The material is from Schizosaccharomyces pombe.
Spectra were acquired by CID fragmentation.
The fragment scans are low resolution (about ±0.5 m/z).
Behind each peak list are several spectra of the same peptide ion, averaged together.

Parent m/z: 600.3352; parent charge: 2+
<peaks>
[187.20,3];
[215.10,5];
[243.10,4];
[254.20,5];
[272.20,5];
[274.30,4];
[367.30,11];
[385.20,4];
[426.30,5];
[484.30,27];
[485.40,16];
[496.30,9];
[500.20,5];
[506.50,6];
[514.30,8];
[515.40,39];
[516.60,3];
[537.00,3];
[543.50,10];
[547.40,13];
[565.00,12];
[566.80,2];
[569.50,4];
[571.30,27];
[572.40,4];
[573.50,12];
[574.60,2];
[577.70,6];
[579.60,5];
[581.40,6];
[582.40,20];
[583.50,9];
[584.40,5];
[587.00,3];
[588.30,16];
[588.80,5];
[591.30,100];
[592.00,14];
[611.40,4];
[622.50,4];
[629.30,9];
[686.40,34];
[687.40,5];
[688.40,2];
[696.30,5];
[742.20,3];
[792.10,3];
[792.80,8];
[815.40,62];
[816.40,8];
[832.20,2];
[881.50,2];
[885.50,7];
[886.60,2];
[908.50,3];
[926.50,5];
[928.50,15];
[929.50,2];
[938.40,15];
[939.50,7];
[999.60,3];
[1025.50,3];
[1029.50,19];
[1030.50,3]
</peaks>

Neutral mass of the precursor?
By the relation M = (m/z − 1.00728) × 2, M is 1198.656 Da.

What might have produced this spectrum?
- AVTIEDPSIVR	confident, 99%

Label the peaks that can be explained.
b3-H2O 254.20; b3 272.20; y2 274.30; b4-H2O 367.30; b4 385.20; b5-H2O 496.30; b5 514.30; y9++ 515.40; y10++ 565.00; y5 571.30; y5 iso1 572.40; parent-H2O++ 591.30; b6 629.30; y6 686.40; y6 iso1 687.40; y7 815.40; y7 iso1 816.40; b9-H2O 908.50; b9 926.50; y8 928.50; y8 iso1 929.50; b10 1025.50; y9 1029.50; y9 iso1 1030.50